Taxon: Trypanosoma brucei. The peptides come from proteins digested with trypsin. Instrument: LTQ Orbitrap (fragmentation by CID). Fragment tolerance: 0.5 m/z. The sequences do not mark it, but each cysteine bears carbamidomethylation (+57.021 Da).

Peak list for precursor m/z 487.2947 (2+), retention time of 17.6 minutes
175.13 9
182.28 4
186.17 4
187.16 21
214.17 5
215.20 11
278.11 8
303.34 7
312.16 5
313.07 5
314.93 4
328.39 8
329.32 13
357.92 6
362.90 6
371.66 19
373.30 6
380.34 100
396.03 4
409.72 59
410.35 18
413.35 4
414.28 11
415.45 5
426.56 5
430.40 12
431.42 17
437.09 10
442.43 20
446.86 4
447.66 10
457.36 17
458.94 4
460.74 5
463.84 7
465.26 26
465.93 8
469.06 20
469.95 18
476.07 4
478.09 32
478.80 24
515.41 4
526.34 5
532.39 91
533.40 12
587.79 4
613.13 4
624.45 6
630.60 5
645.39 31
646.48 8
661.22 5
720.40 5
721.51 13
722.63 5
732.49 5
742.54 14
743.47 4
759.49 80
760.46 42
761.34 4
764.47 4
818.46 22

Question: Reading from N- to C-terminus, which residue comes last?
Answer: The residue is arginine (R).

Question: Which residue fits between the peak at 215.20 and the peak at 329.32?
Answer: They sit 114.12 apart, and that matches asparagine (N) (residue mass 114.04).

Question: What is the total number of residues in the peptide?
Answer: Its length is 8 residues.

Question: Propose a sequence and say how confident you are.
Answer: TLNITQKR [0.99]

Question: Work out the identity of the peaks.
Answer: 175.13: y1 | 303.34: y2 | 431.42: y3 | 532.39: y4 | 645.39: y5 | 759.49: y6 | 380.34: y6++ | 437.09: y7++ | 215.20: b2 | 329.32: b3 | 442.43: b4 | 413.35: y3-H2O | 742.54: y6-NH3 | 312.16: b3-NH3 | 526.34: b5-NH3 | 187.16: a2 | 414.28: y3-NH3 or a4 | 478.09: parent-H2O++ | 533.40: y4 M+1 | 646.48: y5 M+1 | 743.47: y6-NH3 M+1 | 760.46: y6 M+1